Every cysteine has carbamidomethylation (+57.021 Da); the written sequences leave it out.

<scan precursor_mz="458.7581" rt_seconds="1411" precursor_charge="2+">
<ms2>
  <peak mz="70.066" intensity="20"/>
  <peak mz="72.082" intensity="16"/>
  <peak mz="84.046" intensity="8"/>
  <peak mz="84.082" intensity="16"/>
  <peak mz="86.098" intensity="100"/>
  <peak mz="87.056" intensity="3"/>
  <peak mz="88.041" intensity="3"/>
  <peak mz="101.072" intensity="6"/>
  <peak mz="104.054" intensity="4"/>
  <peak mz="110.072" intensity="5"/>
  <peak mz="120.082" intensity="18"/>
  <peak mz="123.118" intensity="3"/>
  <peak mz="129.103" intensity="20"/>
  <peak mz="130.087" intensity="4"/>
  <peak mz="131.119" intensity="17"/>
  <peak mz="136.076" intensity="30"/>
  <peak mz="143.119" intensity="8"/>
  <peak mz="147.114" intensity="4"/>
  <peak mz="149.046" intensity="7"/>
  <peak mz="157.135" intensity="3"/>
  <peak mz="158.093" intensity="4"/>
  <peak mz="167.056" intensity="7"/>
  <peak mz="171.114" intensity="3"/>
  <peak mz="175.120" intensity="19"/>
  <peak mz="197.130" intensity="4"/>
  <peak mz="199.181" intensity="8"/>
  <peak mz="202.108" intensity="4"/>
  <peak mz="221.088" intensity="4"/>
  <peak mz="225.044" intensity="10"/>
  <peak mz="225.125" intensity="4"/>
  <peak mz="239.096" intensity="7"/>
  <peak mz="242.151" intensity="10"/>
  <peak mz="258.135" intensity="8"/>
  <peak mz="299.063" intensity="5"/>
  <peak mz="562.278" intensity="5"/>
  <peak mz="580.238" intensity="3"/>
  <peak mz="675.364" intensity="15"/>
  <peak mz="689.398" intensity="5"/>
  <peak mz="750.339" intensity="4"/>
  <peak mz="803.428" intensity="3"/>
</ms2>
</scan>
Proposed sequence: LQLQQMR
Estimated probability: 98%
PTMs: none; Elemental formula: C38H69N13O11S; Matched intensity: 42%; Bonds covered: 4 of 6; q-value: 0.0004; Observed mass: 915.502 Da; Stretches of unproven order: Q4-M6
Fragment matches:
175.12: y1
562.28: y4
675.36: y5
803.43: y6
242.15: b2
158.09: y1-NH3
225.13: b2-NH3
84.05: Imm-Q-NH3
86.10: Imm-L/I
101.07: Imm-Q
104.05: Imm-M

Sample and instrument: Taxon: Mus musculus. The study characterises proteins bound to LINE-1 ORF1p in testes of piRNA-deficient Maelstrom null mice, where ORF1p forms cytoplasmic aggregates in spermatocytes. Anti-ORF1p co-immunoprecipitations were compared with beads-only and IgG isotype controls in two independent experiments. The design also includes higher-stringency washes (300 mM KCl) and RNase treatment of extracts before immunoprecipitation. Conditions of this sample: strain: C57BL/6; material: testis extract; genotype: Mael knockout; time: 3 months of age; treatment: anti-ORF1p immunoprecipitation; rnase treatment: none. Enzyme used for proteolysis: trypsin. Peptides were fragmented with HCD and the spectra were recorded on Q Exactive.